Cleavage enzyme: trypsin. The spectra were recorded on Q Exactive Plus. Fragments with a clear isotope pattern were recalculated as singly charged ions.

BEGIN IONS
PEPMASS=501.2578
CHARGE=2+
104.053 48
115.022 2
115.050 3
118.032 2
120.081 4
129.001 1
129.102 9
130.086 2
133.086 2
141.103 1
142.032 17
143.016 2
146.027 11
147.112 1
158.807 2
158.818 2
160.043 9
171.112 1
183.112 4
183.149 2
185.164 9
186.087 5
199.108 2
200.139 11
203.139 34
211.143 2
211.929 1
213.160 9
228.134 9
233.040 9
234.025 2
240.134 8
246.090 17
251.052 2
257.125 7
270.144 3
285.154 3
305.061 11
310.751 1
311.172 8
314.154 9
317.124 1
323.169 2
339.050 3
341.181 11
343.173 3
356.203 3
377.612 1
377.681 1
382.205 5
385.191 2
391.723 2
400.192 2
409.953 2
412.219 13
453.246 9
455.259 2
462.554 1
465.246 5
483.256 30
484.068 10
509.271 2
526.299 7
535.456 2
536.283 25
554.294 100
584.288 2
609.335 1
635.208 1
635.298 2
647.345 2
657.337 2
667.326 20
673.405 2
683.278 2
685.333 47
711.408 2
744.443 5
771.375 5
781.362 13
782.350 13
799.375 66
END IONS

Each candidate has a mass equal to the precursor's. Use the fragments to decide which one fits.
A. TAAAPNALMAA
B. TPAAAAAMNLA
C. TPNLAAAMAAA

Result: B, TPAAAAAMNLA.

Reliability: 99%
What each peak is: b7 at 554.294; b9 at 799.375; immonium M at 104.053; b8 at 685.333; y2 at 203.139; b6 at 483.256; b7-H2O at 536.283; b8-H2O at 667.326; int MN at 246.090; b5 at 412.219; b9-H2O at 781.362; b9-NH3 at 782.350; int NL-CO at 200.139; b4 at 341.181; int PAAAAA at 453.246; int NL at 228.134; int PAAA at 311.172; int PAA at 240.134; a7 at 526.299; b6-H2O at 465.246; b3 at 270.144; int AAAA at 285.154; a6 at 455.259; b2 at 199.108; b4-H2O at 323.169; a8 at 657.337; a2 at 171.112